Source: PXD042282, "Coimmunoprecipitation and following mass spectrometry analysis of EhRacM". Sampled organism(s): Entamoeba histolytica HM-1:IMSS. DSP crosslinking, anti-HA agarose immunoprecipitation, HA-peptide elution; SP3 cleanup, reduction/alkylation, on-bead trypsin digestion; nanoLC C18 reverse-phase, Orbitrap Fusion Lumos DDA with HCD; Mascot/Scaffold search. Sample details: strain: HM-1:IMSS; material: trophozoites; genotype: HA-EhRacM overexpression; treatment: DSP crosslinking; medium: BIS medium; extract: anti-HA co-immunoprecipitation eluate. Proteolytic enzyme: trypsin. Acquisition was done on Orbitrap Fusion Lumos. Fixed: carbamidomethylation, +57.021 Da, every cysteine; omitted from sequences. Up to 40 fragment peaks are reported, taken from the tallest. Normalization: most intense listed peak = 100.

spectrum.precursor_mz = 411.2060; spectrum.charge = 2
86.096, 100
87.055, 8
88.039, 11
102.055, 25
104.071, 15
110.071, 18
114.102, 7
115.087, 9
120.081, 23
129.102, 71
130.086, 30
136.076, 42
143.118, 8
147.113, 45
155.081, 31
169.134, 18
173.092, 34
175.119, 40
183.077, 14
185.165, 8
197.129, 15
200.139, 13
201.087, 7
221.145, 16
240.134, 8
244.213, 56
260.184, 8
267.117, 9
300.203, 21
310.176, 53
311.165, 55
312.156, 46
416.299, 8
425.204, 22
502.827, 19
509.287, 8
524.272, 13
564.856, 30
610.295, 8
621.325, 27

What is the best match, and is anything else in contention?
EAPVDYK [0.99]

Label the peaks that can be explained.
Imm-D = 88.04, a1 = 102.06, y1-H2O = 129.10, y1-NH3 = 130.09, Imm-Y = 136.08, y1 = 147.11, a2 = 173.09, b2-H2O = 183.08, b2 = 201.09, y2 = 310.18, y5²⁺ = 311.17, internal PVD = 312.16, y3 = 425.20, y4 = 524.27, y5 = 621.33